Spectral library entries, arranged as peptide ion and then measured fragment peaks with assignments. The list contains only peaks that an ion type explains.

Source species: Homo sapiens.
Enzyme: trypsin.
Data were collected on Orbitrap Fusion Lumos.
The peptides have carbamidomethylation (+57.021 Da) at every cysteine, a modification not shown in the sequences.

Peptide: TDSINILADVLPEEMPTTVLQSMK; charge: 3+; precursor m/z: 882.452
1490.708[27%](y13)  1264.625[11%](y11)  1155.621[10%](b11)
1135.593[15%](y10)  1042.538[21%](b10)  1004.544[100%](y9)
986.527[10%](y9-H2O)  943.473[18%](b9)  806.441[9%](y7)
802.405[7%](y14++)  745.866[18%](y13++)  705.395[8%](y6)
644.326[24%](b6)  616.330[8%](a6)  606.327[24%](y5)
513.229[12%](b5-H2O)  512.308[15%](internal-PTTVL)  493.243[12%](y4)
487.187[17%](internal-PEEM)  399.220[14%](internal-LADV)  399.188[11%](b4-H2O)
365.185[13%](y3)  356.145[80%](internal-PEE)  329.181[6%](internal-LQS)
304.113[13%](b3)  300.155[14%](internal-LAD)  286.101[7%](b3-H2O)
228.133[10%](internal-IN)  227.102[43%](internal-PE)  201.122[8%](internal-SI)
200.139[7%](internal-IN-CO)  199.107[23%](internal-PT)  129.102[7%](y1-H2O)
Chance of being right: 99%

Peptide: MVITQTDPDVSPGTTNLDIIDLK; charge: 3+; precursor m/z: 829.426
1299.711[71%](y12)  1202.660[29%](y11)  1044.589[28%](y9)
948.477[25%](y18-H2O++)  943.547[37%](y8)  789.381[38%](b7)
716.421[34%](y6)  650.360[99%](y12++)  641.359[36%](y12-H2O++)
601.393[24%](y5)  488.306[28%](y4)  446.187[41%](internal-TQTD)
399.185[23%](internal-PDVS)  375.223[46%](y3)  344.200[28%](b3)
260.197[76%](y2)  231.116[95%](b2)  203.121[100%](a2)
147.113[43%](y1)  130.086[28%](y1-NH3)  129.102[38%](y1-H2O)
101.071[31%](Q immonium)
Chance of being right: 99%

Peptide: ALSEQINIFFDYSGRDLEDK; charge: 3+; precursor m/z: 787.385
1604.767[11%](y13)  1491.676[39%](y12)  1344.607[33%](y11)
1197.539[26%](y10)  1088.514[34%](y18++)  1082.509[33%](y9)
1080.006[7%](y18-NH3++)  1045.004[8%](y17++)  980.485[9%](y16++)
971.966[21%](y16-NH3++)  919.451[17%](y8)  916.447[36%](y15++)
859.905[44%](y14++)  832.423[9%](y7)  802.881[17%](y13++)
746.342[45%](y12++)  673.307[13%](y11++ isotope)  672.806[13%](y11++)
541.763[11%](y9++)  504.268[9%](y4)  458.226[9%](internal-LSEQ)
401.203[5%](b4)  383.193[9%](b4-H2O)  375.204[9%](internal-NIF)
356.193[13%](internal-QIN)  345.140[39%](internal-SEQ)  341.219[9%](internal-INI)
327.130[8%](internal-SEQ-H2O)  272.161[16%](b3)  262.140[35%](y2)
258.109[10%](internal-EQ)  254.150[11%](b3-H2O)  242.150[6%](internal-QI)
240.098[8%](internal-EQ-H2O)  228.134[37%](internal-IN)  217.082[23%](internal-SE)
214.155[11%](internal-QI-CO)  200.139[22%](internal-IN-CO)  189.087[18%](internal-SE-CO)
185.128[44%](b2)  157.134[100%](a2)  147.113[11%](y1)
120.081[15%](F immonium)  101.071[9%](Q immonium)
Chance of being right: 99%